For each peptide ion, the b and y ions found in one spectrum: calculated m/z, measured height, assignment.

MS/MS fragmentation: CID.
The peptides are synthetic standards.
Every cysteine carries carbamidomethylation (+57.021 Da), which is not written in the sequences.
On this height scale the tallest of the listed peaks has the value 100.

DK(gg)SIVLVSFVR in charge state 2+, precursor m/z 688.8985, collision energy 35
    274.187 <4> y2
    358.172 <25> b2
    410.258 <2> y7(2+)
    421.256 <14> y3
    435.258 <1> b7(2+)
    445.204 <16> b3
    478.774 <2> b8(2+)
    508.288 <94> y4
    552.308 <3> b9(2+)
    558.288 <27> b4
    607.356 <46> y5
    631.385 <26> y10(2+)
    657.357 <34> b5
    720.440 <78> y6
    770.441 <21> b6
    819.509 <100> y7
    869.509 <46> b7
    932.593 <40> y8
    956.541 <9> b8
    1019.625 <88> y9
    1103.609 <3> b9
    1202.678 <6> b10

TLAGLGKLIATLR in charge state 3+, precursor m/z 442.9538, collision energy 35
    215.139 <10> b2
    286.176 <2> b3
    287.190 <2> y5(2+)
    343.198 <1> b4
    377.745 <2> b8(2+)
    389.251 <3> y3
    434.287 <4> b9(2+)
    436.290 <5> y8(2+)
    456.282 <1> b5
    460.288 <10> y4
    469.805 <2> b10(2+)
    492.832 <2> y9(2+)
    521.343 <11> y10(2+)
    556.861 <100> y11(2+)
    573.372 <2> y5
    613.403 <1> y12(2+)
    754.482 <5> b8

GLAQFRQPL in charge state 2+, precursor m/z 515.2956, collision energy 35
    171.113 <9> b2
    229.155 <69> y2
    242.150 <15> b3
    257.161 <1> y4(2+)
    357.213 <8> y3
    370.208 <11> b4
    394.724 <17> y6(2+)
    401.222 <8> b7(2+)
    430.243 <57> y7(2+)
    449.748 <30> b8(2+)
    486.785 <6> y8(2+)
    660.383 <60> y5
    673.378 <21> b6
    788.441 <21> y6
    801.437 <100> b7
    859.478 <14> y7

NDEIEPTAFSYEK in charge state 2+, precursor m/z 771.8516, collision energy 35
    230.077 <6> b2
    276.155 <2> y2
    359.120 <24> b3
    439.219 <4> y3
    471.732 <18> y8(2+)
    472.204 <29> b4
    526.251 <20> y4
    536.253 <4> y9(2+)
    601.246 <35> b5
    657.317 <8> y11(2+)
    673.319 <14> y5
    698.299 <14> b6
    714.830 <8> y12(2+)
    744.356 <18> y6
    845.404 <4> y7
    870.384 <6> b8
    942.457 <100> y8
    1017.452 <10> b9
    1071.499 <73> y9
    1104.484 <2> b10
    1184.583 <27> y10
    1267.548 <2> b11
    1313.626 <6> y11
    1396.590 <6> b12

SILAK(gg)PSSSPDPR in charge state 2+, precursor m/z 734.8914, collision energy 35
    272.172 <54> y2
    314.207 <10> b3
    385.245 <6> b4
    484.251 <4> y4
    542.773 <5> y9(2+)
    571.283 <8> y5
    578.291 <8> y10(2+)
    599.309 <1> b11(2+)
    627.382 <49> b5
    634.833 <18> y11(2+)
    658.315 <3> y6
    691.375 <3> y12(2+)
    724.435 <1> b6
    745.348 <1> y7
    811.467 <1> b7
    842.400 <100> y8
    898.499 <3> b8
    985.531 <5> b9
    1084.538 <9> y9
    1155.575 <4> y10
    1197.611 <64> b11
    1268.659 <1> y11

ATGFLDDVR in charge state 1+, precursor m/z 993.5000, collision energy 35
    389.214 <100> y3
    490.266 <7> b5
    504.241 <20> y4
    605.293 <14> b6
    617.325 <15> y5
    720.320 <15> b7
    764.394 <18> y6
    819.388 <12> b8
    821.415 <93> y7
    922.463 <4> y8

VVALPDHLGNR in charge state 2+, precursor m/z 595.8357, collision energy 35
    199.144 <12> b2
    270.181 <27> b3
    298.667 <2> y5(2+)
    346.183 <4> y3
    356.180 <1> y6(2+)
    383.265 <7> b4
    404.707 <18> y7(2+)
    459.267 <3> y4
    461.249 <16> y8(2+)
    496.767 <26> y9(2+)
    546.301 <6> y10(2+)
    711.353 <2> y6
    732.404 <2> b7
    808.406 <100> y7
    845.488 <3> b8
    921.490 <4> y8
    992.527 <13> y9
    1016.552 <1> b10

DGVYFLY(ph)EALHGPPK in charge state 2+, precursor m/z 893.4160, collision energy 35
    272.124 <6> b3
    341.218 <15> y3
    360.214 <3> y7(2+)
    398.240 <30> y4
    424.735 <4> y8(2+)
    435.187 <6> b4
    535.299 <21> y5
    546.250 <8> y9(2+)
    582.256 <10> b5
    602.792 <14> y10(2+)
    648.383 <23> y6
    676.326 <51> y11(2+)
    695.340 <11> b6
    719.420 <33> y7
    723.310 <5> b12(2+)
    757.858 <100> y12(2+)
    771.837 <24> b13(2+)
    807.392 <24> y13(2+)
    820.363 <29> b14(2+)
    835.903 <74> y14(2+)
    848.462 <38> y8
    938.370 <17> b7
    1067.412 <10> b8
    1091.492 <64> y9
    1138.449 <26> b9
    1204.576 <47> y10
    1251.533 <6> b10
    1351.645 <24> y11
    1388.592 <28> b11
    1445.614 <29> b12
    1514.708 <11> y12
    1542.667 <15> b13
    1639.719 <7> b14

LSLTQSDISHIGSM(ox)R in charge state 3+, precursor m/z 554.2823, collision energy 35
    201.123 <7> b2
    314.207 <1> b3
    358.679 <2> y6(2+)
    402.195 <4> y7(2+)
    409.186 <1> y3
    415.255 <5> b4
    458.737 <10> y8(2+)
    466.208 <8> y4
    516.251 <5> y9(2+)
    541.777 <2> b10(2+)
    543.314 <14> b5
    559.767 <3> y10(2+)
    579.292 <4> y5
    598.320 <2> b11(2+)
    623.796 <20> y11(2+)
    674.320 <87> y12(2+)
    716.351 <1> y6
    730.862 <100> y13(2+)
    745.373 <4> b7
    774.378 <45> y14(2+)
    803.383 <1> y7

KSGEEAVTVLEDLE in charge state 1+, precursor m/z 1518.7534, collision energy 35
    531.241 <3> b5
    602.278 <7> b6
    618.298 <1> y5
    701.346 <33> b7
    802.394 <15> b8
    818.414 <2> y7
    901.463 <54> b9
    1014.547 <37> b10
    1143.589 <40> b11
    1258.616 <90> b12
    1303.626 <2> y12
    1371.700 <100> b13
    1390.658 <2> y13

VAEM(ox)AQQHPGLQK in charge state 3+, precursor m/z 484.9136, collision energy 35
    171.113 <5> b2
    340.198 <1> y6(2+)
    404.227 <2> y7(2+)
    447.191 <2> b4
    456.206 <2> b8(2+)
    468.257 <3> y8(2+)
    503.775 <7> y9(2+)
    504.732 <5> b9(2+)
    542.330 <6> y5
    577.293 <11> y10(2+)
    641.814 <100> y11(2+)
    653.814 <2> b12(2+)
    677.333 <64> y12(2+)
    679.389 <2> y6

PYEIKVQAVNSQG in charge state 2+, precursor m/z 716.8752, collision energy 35
    261.123 <9> b2
    291.130 <11> y3
    390.166 <27> b3
    405.173 <21> y4
    503.250 <20> b4
    504.241 <20> y5
    514.792 <5> b9(2+)
    522.296 <5> y10(2+)
    571.814 <16> b10(2+)
    575.278 <27> y6
    586.817 <7> y11(2+)
    615.330 <16> b11(2+)
    631.345 <34> b5
    668.349 <9> y12(2+)
    679.359 <61> b12(2+)
    703.337 <25> y7
    730.413 <21> b6
    802.405 <16> y8
    858.472 <62> b7
    929.509 <27> b8
    930.500 <39> y9
    1028.578 <100> b9
    1043.584 <16> y10
    1142.620 <30> b10
    1172.627 <14> y11
    1229.652 <11> b11
    1335.690 <2> y12